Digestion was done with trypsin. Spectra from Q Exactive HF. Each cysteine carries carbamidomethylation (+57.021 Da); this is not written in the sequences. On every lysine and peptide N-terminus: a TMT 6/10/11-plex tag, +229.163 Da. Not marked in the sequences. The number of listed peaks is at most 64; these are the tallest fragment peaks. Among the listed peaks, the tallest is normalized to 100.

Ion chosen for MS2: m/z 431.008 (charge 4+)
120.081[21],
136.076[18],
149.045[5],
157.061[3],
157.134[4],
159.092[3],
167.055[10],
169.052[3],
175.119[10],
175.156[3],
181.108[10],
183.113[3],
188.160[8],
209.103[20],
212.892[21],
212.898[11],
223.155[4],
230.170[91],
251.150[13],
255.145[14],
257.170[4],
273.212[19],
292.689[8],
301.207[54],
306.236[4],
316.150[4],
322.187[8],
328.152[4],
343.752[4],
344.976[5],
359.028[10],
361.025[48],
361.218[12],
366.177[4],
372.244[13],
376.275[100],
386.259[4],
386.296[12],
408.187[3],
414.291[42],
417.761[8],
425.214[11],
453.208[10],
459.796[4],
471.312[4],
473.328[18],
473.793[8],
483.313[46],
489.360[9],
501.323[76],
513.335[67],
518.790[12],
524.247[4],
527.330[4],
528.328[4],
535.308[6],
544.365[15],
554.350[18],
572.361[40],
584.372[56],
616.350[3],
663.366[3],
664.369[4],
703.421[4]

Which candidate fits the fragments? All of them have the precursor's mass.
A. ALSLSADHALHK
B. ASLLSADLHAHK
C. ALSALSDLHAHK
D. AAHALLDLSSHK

Answer: C
The counts of b and y ions that match are 7 for A, 9 for B, 12 for C and 5 for D.

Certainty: 99%
Peaks accounted for: {"int HA-CO": 181.108, "int HA": 209.103, "int LH-CO": 223.155, "whole tag": 230.170, "int LH": 251.150, "y2++": 257.170, "a1": 273.212, "y3++": 292.689, "b1": 301.207, "int LSD": 316.150, "int LHA": 322.187, "y4++": 361.218, "int DLH": 366.177, "y1": 376.275, "a2": 386.296, "b2": 414.291, "y5++": 417.761, "int SDLH": 453.208, "a3": 473.328, "b3-H2O": 483.313, "b3": 501.323, "y2": 513.335, "y7++": 518.790, "a4": 544.365, "b4-H2O": 554.350, "b4": 572.361, "y3": 584.372, "b11-H2O++": 664.369, "y4-H2O": 703.421}